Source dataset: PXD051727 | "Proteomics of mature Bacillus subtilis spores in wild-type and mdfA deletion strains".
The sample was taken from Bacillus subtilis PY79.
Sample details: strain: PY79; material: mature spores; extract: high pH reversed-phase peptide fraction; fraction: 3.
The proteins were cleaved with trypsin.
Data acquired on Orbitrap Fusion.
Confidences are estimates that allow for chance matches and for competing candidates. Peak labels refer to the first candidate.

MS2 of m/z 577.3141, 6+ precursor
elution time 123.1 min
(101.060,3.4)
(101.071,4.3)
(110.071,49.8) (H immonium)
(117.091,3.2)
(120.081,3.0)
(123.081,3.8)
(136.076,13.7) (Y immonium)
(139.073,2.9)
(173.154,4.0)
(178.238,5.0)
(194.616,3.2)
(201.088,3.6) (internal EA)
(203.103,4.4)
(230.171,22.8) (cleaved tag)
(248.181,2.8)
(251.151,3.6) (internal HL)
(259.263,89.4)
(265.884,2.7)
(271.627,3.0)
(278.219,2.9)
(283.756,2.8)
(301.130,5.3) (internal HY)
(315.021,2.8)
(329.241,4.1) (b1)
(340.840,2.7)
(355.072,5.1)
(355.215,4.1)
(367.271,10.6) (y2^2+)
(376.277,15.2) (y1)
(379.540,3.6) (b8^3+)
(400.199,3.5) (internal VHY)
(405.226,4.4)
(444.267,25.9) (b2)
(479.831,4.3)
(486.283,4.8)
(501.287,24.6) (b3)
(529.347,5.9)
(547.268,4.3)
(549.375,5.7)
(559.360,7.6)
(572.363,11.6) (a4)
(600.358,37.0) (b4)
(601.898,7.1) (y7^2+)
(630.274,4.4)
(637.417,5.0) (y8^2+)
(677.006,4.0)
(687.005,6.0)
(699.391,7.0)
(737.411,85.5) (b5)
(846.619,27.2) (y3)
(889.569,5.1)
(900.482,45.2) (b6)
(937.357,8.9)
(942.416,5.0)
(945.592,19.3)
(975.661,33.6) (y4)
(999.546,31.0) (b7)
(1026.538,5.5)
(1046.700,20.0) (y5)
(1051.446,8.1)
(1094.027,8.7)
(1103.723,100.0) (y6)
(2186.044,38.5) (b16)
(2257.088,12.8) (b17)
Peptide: [+229.1629]-VDGVHYVHLDEDRYEEAVGAELK[+229.1629]K[+229.1629]
Est. probability: 99%
Other candidates: n/a
Modifications: a TMT 6/10/11-plex tag on the N-terminus, a TMT 6/10/11-plex tag on K23 and a TMT 6/10/11-plex tag on K24; Elemental formula: C146[13C]12H247N36[15N]3O47; Mass error: -1.2 ppm; Explained intensity: 70%; Bond coverage: 16 of 23; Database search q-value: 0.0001; Source protein: Spore coat protein SA (cotSA, P46915); Protein positions: 54-77; Protein's organism: Bacillus subtilis; Observed mass: 3457.841 Da; Order not fixed by the main ion series: L9-E16